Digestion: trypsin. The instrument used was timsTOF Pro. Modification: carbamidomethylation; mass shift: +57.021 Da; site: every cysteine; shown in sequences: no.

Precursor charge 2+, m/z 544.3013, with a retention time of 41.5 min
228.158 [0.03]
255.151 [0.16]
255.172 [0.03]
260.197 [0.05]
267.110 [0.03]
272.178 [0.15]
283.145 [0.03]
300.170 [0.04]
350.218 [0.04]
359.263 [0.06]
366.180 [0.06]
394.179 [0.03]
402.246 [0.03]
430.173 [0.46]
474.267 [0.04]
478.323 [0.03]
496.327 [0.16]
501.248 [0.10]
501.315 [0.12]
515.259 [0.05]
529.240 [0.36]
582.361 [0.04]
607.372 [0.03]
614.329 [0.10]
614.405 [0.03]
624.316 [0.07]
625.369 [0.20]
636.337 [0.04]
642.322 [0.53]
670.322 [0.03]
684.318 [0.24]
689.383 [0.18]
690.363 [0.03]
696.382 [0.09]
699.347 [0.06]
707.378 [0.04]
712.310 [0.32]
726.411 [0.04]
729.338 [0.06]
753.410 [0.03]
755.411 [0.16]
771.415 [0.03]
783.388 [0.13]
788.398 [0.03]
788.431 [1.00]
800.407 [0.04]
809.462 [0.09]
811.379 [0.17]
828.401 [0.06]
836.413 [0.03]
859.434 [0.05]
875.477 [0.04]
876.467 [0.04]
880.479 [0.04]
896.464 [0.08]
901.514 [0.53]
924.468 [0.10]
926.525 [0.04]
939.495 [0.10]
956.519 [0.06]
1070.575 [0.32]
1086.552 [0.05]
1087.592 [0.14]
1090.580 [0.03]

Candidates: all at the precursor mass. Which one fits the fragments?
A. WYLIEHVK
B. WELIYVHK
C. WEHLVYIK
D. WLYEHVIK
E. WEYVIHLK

D fits best. Matching b and y ions: 2 for A, 1 for B, 3 for C, 9 for D and 3 for E.

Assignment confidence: 99%
Peak identities: 260.20 -> y2 | 272.18 -> a2 | 300.17 -> b2 | 350.22 -> internal HVI | 359.26 -> y3 | 366.18 -> internal EHV | 430.17 -> internal YEH | 496.33 -> y4 | 529.24 -> internal YEHV | 625.37 -> y5 | 729.34 -> b5 | 771.42 -> y6-NH3 | 788.43 -> y6 | 800.41 -> a6 | 828.40 -> b6 | 901.51 -> y7 | 1087.59 -> precursor